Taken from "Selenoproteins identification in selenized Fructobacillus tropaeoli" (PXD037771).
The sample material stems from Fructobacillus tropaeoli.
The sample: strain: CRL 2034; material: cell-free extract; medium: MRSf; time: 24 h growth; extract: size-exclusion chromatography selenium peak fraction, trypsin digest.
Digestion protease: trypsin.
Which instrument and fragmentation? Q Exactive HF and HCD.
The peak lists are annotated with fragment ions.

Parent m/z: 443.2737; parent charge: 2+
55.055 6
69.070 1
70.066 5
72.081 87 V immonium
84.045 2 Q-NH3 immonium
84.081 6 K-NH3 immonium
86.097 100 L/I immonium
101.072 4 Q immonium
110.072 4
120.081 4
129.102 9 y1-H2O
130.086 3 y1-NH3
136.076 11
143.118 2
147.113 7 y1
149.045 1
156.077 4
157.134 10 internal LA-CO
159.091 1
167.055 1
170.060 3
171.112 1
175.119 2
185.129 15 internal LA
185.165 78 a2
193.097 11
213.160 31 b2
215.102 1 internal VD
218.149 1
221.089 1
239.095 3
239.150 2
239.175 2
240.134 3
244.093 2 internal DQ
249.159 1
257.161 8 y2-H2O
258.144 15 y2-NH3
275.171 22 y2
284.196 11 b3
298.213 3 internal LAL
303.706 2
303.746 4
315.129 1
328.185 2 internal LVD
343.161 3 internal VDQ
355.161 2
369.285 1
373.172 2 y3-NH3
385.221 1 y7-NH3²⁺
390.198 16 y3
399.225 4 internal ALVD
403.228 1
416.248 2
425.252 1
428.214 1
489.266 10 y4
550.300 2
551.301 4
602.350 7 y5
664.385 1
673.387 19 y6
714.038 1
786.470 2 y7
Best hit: VLALVDQK, 99%
Error: -0.3 ppm
Backbone bonds with an ion: 7 of 7
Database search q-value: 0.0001
Organism: Fructobacillus tropaeoli